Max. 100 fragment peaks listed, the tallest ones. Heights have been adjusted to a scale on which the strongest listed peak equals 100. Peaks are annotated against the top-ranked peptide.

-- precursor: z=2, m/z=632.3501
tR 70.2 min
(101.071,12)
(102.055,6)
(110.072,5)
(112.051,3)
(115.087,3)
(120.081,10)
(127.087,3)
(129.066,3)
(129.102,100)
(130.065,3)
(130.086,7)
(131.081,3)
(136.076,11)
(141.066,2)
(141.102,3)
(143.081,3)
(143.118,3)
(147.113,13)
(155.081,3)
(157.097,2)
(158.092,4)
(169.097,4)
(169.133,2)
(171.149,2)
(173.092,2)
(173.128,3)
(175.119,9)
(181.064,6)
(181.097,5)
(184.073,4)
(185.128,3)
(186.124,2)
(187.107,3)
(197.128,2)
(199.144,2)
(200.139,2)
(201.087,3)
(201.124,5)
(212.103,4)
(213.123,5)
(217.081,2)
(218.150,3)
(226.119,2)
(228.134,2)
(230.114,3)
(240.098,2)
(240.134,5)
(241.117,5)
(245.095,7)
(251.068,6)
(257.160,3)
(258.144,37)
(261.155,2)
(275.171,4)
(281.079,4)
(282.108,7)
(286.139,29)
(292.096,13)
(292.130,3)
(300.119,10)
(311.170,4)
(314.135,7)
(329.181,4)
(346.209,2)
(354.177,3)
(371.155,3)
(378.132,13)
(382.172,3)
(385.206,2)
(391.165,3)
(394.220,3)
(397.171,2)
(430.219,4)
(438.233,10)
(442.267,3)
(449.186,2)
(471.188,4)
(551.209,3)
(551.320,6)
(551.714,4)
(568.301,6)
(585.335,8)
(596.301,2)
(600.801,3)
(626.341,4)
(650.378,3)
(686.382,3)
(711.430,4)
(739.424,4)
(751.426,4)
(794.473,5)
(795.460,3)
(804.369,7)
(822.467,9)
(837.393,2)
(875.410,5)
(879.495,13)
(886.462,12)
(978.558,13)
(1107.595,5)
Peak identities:
ion	m/z
y1+ +K	147.113
y2+ +Q	275.171
y3+ +Y	438.233
y4+ +L	551.320
y5+ +V	650.378
y6+ +T	751.426
y7+ +A	822.467
y8+ +G	879.495
y9+ +V	978.558
y10+ +E	1107.595
b1+ +[Carbamidomethyl]-V	157.097
b2+ +E	286.139
b3+ +V	385.206
y1-NH3+	130.086
y2-H2O+	257.160
b6-H2O+	596.301
a1+	129.102
a2+	258.144
GA internal	129.066
AT-H2O internal	155.081
AT internal	173.092
TV-CO internal	173.128
TV internal	201.124
GAT-H2O internal	212.103
VGA internal	228.134
GAT internal	230.114
YQ internal	292.130
VGAT internal	329.181
imm Q	101.071
imm E	102.055
imm Y	136.076
Ranking:
#1 [Carbamidomethyl]-VEVGATVLYQK, 0.85
Mods: carbamidomethylation on the N-terminus
Theoretical neutral mass: 1262.6871 Da
Share of listed intensity explained: 52%
Species: Chlorella vulgaris
Order taken from the database: none

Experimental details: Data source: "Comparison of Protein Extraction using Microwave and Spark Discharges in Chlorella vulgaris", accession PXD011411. Source organism: Chlorella vulgaris. The study compares protein extraction from the green alga Chlorella vulgaris by classical microwave treatment and by a self-developed spark discharge (plasma), and looks at protein modifications to judge which method is gentler. Proteins were recovered from the supernatant and the pellet, processed either directly after treatment or after 2 h incubation on ice. Recorded for this sample: material: whole cells; treatment: spark discharge; extract: pellet; time: directly processed. The sample was digested using trypsin. Spectra were acquired by HCD fragmentation; the instrument was Q Exactive.